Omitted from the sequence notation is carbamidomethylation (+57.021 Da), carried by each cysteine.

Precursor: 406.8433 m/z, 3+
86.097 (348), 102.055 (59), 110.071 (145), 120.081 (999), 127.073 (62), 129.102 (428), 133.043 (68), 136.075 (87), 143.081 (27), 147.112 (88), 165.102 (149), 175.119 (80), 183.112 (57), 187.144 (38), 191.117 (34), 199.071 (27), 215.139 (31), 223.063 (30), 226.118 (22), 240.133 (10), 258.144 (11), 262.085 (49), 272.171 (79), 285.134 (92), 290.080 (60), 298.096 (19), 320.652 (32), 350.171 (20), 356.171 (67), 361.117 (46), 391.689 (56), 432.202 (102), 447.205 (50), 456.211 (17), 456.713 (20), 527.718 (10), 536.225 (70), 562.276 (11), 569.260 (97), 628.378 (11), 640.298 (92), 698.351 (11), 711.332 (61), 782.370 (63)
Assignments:
ion	m/z
y1 +R	175.12
y2 +P	272.17
y3 +C	432.20
y4 +H	569.26
y4 2+	285.13
y5 +A	640.30
y5 2+	320.65
y6 +A	711.33
y6 2+	356.17
y7 +A	782.37
y7 2+	391.69
y8 2+ +E	456.21
y9 2+ +C	536.23
y8-H2O 2+	447.21
y9-NH3 2+	527.72
internal AA	143.08
internal CE-CO	262.09
internal CE	290.08
internal HC	298.10
internal CEA	361.12
immonium E	102.06
immonium H	110.07
immonium F	120.08
immonium C(cam)	133.04
Putative peptide: FCEAAAHCPR
How sure: 0.99
Alternative assignments: nothing close
PTMs: only the fixed ones; Precursor error: +0.9 ppm; Bond coverage: 9 of 9; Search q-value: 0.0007; Observed mass: 1217.508 Da; Order taken from the database: none

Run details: Origin (species): Capra hircus. Genome-centric metaproteomics of rumen fluid from lactating cattle and goats fed a control diet or a diet supplemented with corn oil and wheat starch, to describe the metabolic niches of rumen protozoa (ciliates) relative to bacteria and their link to methane emission. This dataset holds goat rumen fluid metaproteomes. Experimental condition: material: rumen fluid. Digestion protease: trypsin. The measurements were made on Q Exactive HF.